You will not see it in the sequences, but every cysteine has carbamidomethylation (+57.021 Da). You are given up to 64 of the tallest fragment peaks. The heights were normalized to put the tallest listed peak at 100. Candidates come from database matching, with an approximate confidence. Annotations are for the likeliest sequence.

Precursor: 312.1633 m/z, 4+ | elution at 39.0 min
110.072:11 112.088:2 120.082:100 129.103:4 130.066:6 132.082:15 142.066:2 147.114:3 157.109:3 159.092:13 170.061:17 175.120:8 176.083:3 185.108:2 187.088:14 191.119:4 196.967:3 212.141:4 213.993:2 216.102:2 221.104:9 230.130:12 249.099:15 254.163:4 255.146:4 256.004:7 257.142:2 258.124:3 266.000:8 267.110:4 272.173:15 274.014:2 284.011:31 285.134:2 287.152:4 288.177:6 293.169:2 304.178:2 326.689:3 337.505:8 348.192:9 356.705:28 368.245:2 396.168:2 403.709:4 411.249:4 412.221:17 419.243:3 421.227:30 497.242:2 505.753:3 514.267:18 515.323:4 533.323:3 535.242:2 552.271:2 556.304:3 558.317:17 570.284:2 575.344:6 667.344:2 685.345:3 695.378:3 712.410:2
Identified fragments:
mz,ion
120.08,imm F
421.23,y6++
356.71,y5++
514.27,y7++
558.32,y4-NH3+
412.22,y6-H2O++
272.17,y2+
249.10,EH-H2O internal
159.09,imm W
230.13,AW-CO internal
110.07,imm H
348.19,y5-NH3++
175.12,y1+
575.34,y4+
288.18,y4++
267.11,EH internal
191.12,a2+
411.25,y3-NH3+
255.15,y2-NH3+
254.16,y2-H2O+
258.12,AW internal
695.38,y5-NH3+
157.11,y1-H2O+
505.75,y7-NH3++
304.18,FR internal
112.09,imm R-NH3
285.13,HF internal
712.41,y5+
257.14,HF-CO internal
570.28,EHFR internal
Plausible peptides:
  FAWEHFRPR, 0.99
PTMs: none
Theoretical neutral mass: 1244.6203 Da
Source protein: Opioid growth factor receptor (OGFR, Q9NZT2)
Position in protein: 273-281
Organism: Homo sapiens
Observed mass: 1244.624 Da
Order taken from the database: F1-A2, F6-R7

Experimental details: Organism: Homo sapiens. The technique used to fragment the peptides was HCD.